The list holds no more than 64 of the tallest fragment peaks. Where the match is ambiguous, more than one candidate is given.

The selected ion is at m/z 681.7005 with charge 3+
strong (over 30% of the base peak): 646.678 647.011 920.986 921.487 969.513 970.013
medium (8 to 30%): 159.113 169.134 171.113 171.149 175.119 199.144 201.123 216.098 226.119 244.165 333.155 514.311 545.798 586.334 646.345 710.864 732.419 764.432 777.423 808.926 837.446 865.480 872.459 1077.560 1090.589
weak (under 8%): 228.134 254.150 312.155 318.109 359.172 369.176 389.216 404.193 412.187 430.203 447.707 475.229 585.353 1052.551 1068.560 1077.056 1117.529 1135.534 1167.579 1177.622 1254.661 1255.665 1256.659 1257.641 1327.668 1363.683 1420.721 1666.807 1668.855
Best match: VVVEPVGPVDFQPETFRK (good, 90%)
Error: -2.0 ppm
Share of listed intensity explained: 14%
Cleavages seen: 6 of 17
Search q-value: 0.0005
Protein match: Large ribosomal subunit protein mL37 (Mrpl37, Q921S7)
Protein positions: 396-413
Measured neutral mass: 2042.080 Da
Residues the ladder does not order: V3-E4, P5-V6, G7-V9, F11-Q12, P13-K18
Ion assignments:
- 171.15: a2
- 199.14: b2
- 389.22: y6++
- 710.86: y12++
- 777.42: y6
- 808.93: y14++
- 1052.55: y8
- 1167.58: y9
- 1420.72: y12

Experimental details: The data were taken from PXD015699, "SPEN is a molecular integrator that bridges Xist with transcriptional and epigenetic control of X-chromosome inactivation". Species of origin: Mus musculus. Peptides were produced with trypsin as the protease. Recorded with HCD fragmentation (instrument: Q Exactive HF-X).